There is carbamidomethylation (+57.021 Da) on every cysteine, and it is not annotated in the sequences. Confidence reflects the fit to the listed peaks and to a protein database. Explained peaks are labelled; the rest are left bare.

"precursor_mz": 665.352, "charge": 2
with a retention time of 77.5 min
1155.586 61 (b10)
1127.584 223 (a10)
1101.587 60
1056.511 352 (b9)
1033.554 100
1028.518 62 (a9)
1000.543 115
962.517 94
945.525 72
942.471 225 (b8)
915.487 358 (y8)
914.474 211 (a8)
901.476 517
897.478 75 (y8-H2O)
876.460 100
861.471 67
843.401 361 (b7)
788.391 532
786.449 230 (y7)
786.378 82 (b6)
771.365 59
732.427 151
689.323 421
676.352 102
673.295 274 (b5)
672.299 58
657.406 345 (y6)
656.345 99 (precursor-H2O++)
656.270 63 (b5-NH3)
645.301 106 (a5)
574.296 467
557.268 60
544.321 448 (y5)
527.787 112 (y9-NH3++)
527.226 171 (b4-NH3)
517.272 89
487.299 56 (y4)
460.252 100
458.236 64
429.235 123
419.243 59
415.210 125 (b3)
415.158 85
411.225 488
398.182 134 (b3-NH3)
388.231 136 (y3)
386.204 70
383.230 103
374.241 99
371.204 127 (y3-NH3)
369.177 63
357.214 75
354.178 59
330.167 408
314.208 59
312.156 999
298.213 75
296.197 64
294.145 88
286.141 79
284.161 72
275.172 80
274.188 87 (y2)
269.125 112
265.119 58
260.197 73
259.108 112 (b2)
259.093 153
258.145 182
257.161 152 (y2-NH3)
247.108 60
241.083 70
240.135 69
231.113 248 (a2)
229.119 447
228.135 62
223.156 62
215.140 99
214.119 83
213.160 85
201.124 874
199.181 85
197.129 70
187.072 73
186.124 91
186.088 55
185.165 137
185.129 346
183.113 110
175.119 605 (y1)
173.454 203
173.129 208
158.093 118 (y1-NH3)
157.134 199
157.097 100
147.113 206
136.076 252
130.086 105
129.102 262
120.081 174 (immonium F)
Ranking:
1. (-17.03)-QFREELGVNVR, probability 0.99
Modifications: cyclisation to pyroglutamate on the N-terminus | Formula: C58H92N18O18 | Backbone bonds with an ion: 9 of 10 | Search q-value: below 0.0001 | Precursor neutral mass: 1328.689 Da
Probable co-eluting peptide: DLTVIVDGGGQQK [z=2] - y1 147.113, b2 229.119, y2 275.172, b3 330.167, b4 429.235, y4 460.252, y5 517.272, y6 574.296, y7 689.323, y8 788.391, y9 901.476, y10 1000.543, y11 1101.587

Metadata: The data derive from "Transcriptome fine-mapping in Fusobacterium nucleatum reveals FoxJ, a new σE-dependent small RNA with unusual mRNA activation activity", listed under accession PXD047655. The sample material stems from Fusobacterium nucleatum subsp. nucleatum ATCC 23726. The sample: strain: ATCC 23726; material: cells; genome: NZ_CP028109.1. Proteins were digested with trypsin. The mass spectrometer used was Orbitrap Fusion, with HCD as the fragmentation method.